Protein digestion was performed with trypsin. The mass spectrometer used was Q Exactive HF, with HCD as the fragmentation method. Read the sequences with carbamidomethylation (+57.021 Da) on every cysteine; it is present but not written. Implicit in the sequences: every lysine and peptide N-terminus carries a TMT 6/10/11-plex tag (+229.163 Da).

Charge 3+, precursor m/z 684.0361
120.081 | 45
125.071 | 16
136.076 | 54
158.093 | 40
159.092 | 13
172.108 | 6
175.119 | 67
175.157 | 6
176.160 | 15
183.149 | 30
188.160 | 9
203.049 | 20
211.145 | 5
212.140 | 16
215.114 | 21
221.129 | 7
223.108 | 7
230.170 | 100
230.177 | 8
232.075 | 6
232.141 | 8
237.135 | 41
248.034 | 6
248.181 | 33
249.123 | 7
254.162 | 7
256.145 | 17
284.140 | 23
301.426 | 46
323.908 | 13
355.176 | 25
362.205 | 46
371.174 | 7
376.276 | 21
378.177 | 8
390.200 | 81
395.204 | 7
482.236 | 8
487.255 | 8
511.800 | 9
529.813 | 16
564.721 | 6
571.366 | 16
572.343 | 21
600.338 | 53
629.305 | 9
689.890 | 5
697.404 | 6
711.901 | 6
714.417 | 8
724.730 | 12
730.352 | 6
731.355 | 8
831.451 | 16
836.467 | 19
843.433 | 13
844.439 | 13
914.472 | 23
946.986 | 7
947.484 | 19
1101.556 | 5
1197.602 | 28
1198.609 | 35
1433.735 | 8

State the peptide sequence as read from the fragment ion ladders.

The uncharged mass of the precursor at m/z 684.0361 (3+) is 2049.086 Da.

The y-ion series, read from the C-terminus, with a start of 19.018 (water plus a proton):
y1 175.119: +156.101 = R
y2 232.141: +57.022 = G
y3 395.204: +163.063 = Y
y4 482.236: +87.032 = S
y5 629.305: +147.069 = F
y6 730.352: +101.047 = T
y7 843.433: +113.081 = L/I
y8 914.472: +71.039 = A
y10 1197.602: +283.130 = a gap that may be P + W (this step gives no order)
Spacing between the final y ion and MH+: 852.49 = a stretch of undetermined residues

The b-ion series, read from the N-terminus, with a start of 1.007 (one proton):
b1 390.200: +389.193 = C(+57.02) with the terminal +229.16
b2 487.255: +97.055 = P
b3 600.338: +113.083 = L/I

The complement of y 1197.602 lies 253.16 from b 600.338: a gap that may be P + R (this step gives no order)

The steps fix CPL[253.16][283.130]ALTFSYGR, where a mass stands for residues that they leave open. Any L could be I.

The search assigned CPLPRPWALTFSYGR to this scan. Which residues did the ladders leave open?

253.16: PR, 253.154 by calculation
283.130: PW, 283.132 by calculation
Its calculated mass is 2049.082 Da, and the precursor gives 2049.086.

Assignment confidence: 99%
Annotation:
m/z 120.081: imm F
m/z 136.076: imm Y
m/z 158.093: y1-NH3
m/z 159.092: imm W
m/z 175.119: y1
m/z 183.149: internal PL-CO
m/z 211.145: internal PL
m/z 215.114: y2-NH3
m/z 221.129: internal TF-CO
m/z 230.170: tag ion
m/z 232.141: y2
m/z 249.123: internal TF
m/z 254.162: internal PR
m/z 256.145: internal PW-CO
m/z 284.140: internal PW
m/z 355.176: internal PWA
m/z 362.205: a1
m/z 378.177: y3-NH3
m/z 390.200: b1
m/z 395.204: y3
m/z 482.236: y4
m/z 487.255: b2
m/z 572.343: a3
m/z 600.338: b3
m/z 629.305: y5
m/z 730.352: y6
m/z 836.467: b5-NH3
m/z 843.433: y7
m/z 844.439: y7 isotope
m/z 914.472: y8
m/z 1197.602: y10
m/z 1198.609: y10 isotope
m/z 1433.735: y12-NH3